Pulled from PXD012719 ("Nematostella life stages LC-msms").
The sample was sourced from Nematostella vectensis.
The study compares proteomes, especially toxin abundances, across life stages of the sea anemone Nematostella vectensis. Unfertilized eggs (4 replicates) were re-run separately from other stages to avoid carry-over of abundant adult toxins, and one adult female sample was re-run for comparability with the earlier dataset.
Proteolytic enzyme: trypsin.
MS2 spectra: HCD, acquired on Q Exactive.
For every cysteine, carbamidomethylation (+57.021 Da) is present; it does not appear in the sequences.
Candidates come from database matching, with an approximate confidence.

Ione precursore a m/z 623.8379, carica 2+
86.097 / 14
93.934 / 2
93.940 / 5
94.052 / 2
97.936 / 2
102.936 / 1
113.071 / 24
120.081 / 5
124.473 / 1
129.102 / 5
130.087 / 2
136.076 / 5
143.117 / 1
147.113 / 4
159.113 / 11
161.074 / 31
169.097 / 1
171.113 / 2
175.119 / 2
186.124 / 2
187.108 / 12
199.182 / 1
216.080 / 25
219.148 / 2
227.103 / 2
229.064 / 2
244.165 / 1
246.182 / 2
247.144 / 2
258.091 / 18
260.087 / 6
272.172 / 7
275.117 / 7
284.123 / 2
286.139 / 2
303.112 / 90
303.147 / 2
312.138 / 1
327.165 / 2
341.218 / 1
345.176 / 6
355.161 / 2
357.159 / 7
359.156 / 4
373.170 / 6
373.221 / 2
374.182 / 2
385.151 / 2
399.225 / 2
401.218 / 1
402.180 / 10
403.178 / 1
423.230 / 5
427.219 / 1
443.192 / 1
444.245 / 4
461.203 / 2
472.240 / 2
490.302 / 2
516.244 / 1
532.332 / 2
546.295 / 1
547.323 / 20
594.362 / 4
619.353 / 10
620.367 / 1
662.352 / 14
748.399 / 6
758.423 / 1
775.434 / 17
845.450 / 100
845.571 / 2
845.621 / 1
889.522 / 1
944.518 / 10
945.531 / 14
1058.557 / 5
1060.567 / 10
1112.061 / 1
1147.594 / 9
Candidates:
1. VSDGLLDGPFVK (confident, 99%)
PTMs: none
Chemical formula: C57H91N13O18
Share of listed intensity explained: 28%
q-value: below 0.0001
Species: Nematostella vectensis
Neutral mass: 1245.661 Da
Residues the ladder does not order: P9-F10
Interpreted peaks:
mz,ion
86.097,imm(L/I)
120.081,imm(F)
129.102,y1-H2O
130.087,y1-NH3
147.113,y1
159.113,a2
169.097,b2-H2O
187.108,b2
246.182,y2
260.087,SDG internal
284.123,b3-H2O
286.139,DGL internal
359.156,b4
373.170,SDGL internal
399.225,DGLL internal
401.218,GPFV internal
444.245,a5
472.240,b5
490.302,y4
547.323,y5
662.352,y6
775.434,y7
945.531,y9
1060.567,y10
1147.594,y11